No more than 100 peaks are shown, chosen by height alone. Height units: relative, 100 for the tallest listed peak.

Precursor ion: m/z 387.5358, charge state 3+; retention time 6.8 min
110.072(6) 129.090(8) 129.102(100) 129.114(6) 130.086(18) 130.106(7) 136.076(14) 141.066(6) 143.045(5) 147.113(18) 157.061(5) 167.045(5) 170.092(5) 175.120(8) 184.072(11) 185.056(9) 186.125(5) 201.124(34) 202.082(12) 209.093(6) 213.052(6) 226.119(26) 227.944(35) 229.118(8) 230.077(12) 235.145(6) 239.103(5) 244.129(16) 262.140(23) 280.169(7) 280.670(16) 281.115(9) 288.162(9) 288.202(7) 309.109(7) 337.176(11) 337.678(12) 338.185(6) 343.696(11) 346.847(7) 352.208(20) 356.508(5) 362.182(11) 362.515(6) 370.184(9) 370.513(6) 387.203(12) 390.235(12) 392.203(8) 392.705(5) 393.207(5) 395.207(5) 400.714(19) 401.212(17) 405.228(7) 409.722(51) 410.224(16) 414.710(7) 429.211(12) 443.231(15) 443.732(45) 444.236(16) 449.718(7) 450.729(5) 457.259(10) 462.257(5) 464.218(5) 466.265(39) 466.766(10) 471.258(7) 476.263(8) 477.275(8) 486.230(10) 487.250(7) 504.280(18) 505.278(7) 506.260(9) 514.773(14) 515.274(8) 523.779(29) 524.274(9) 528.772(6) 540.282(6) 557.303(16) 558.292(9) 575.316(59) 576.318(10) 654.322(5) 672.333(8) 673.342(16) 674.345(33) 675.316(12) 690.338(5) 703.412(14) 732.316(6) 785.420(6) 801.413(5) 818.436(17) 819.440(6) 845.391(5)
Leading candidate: NDLDKANKDK
Assignment confidence: 99%
Modifications: none; Calculated monoisotopic mass: 1159.5833 Da; Precursor mass error: +1.9 ppm; Explained intensity: 50%; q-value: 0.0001; Observed mass: 1159.586 Da
Fragment assignments:
mz,ion
129.102,y1-H2O
130.086,y1-NH3
130.106,y1-H2O 13C
147.113,y1
202.082,a2
213.052,b2-NH3
230.077,b2
244.129,y2-H2O
262.140,y2
288.162,y5++
343.696,y6-NH3++
352.208,y6++
390.235,y3
400.714,y7-H2O++
401.212,y7-H2O++ 13C
409.722,y7++
410.224,y7++ 13C
429.211,internal DKAN
457.259,y8-H2O++
466.265,y8++
466.766,y8++ 13C
487.250,y4-NH3
504.280,y4
514.773,y9-H2O++
515.274,y9-H2O++ 13C
523.779,y9++
557.303,y5-H2O
558.292,y5-NH3
575.316,y5
576.318,y5 13C
703.412,y6
801.413,y7-NH3
818.436,y7
819.440,y7 13C

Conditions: The study's record names Mus musculus and Heterocephalus glaber. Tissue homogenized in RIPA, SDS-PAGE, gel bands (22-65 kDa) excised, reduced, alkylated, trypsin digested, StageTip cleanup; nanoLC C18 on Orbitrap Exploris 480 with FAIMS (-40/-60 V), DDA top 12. Sample details: extract: in-gel tryptic digest. Digestion enzyme: trypsin. These are HCD spectra acquired on Orbitrap Exploris 480.